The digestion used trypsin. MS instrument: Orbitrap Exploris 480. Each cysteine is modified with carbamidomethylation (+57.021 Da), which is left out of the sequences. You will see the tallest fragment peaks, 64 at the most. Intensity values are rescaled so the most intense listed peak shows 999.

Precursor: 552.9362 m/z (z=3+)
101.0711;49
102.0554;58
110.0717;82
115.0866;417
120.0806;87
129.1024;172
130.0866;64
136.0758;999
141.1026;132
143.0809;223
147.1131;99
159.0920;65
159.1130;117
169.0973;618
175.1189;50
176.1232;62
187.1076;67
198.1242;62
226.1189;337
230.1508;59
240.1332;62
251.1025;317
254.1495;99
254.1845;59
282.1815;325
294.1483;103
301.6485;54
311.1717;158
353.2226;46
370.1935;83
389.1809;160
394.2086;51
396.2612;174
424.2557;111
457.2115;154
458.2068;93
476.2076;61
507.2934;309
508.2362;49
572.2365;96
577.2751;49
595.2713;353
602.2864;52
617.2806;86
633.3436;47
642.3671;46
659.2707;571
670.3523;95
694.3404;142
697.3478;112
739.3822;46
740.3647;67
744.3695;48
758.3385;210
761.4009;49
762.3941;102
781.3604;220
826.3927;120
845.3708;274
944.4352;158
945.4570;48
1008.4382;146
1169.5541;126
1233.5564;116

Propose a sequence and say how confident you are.
AAPAIPQYSVSDYM(+15.99)K
Est. probability: 99%

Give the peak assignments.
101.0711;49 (imm. Q)
102.0554;58 (unknown)
110.0717;82 (unknown)
115.0866;417 (a2)
120.0806;87 (unknown)
129.1024;172 (y1-H2O)
130.0866;64 (y1-NH3)
136.0758;999 (imm. Y)
141.1026;132 (AP-CO internal)
143.0809;223 (b2)
147.1131;99 (y1)
159.0920;65 (unknown)
159.1130;117 (SV-CO internal)
169.0973;618 (AP internal)
175.1189;50 (unknown)
176.1232;62 (unknown)
187.1076;67 (SV internal)
198.1242;62 (PQ-CO internal)
226.1189;337 (PQ internal)
230.1508;59 (y2-CH4SO)
240.1332;62 (b3)
251.1025;317 (YS internal)
254.1495;99 (unknown)
254.1845;59 (unknown)
282.1815;325 (PAI internal)
294.1483;103 (y2)
301.6485;54 (unknown)
311.1717;158 (b4)
353.2226;46 (unknown)
370.1935;83 (unknown)
389.1809;160 (PQY internal)
394.2086;51 (unknown)
396.2612;174 (a5)
424.2557;111 (b5)
457.2115;154 (y3)
458.2068;93 (unknown)
476.2076;61 (unknown)
507.2934;309 (PAIPQ internal)
508.2362;49 (unknown)
572.2365;96 (y4)
577.2751;49 (unknown)
595.2713;353 (y5-CH4SO)
602.2864;52 (unknown)
617.2806;86 (y10++)
633.3436;47 (unknown)
642.3671;46 (unknown)
659.2707;571 (y5)
670.3523;95 (PAIPQY internal)
694.3404;142 (y6-CH4SO)
697.3478;112 (unknown)
739.3822;46 (unknown)
740.3647;67 (unknown)
744.3695;48 (unknown)
758.3385;210 (y6)
761.4009;49 (unknown)
762.3941;102 (unknown)
781.3604;220 (unknown)
826.3927;120 (unknown)
845.3708;274 (y7)
944.4352;158 (y8-CH4SO)
945.4570;48 (unknown)
1008.4382;146 (y8)
1169.5541;126 (y10-CH4SO)
1233.5564;116 (y10)

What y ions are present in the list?
y1, y2, y3, y4, y5, y6, y7, y8 and y10.

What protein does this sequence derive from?
Mitochondrial phosphate carrier protein (MIR1, P23641), residues 5 to 19.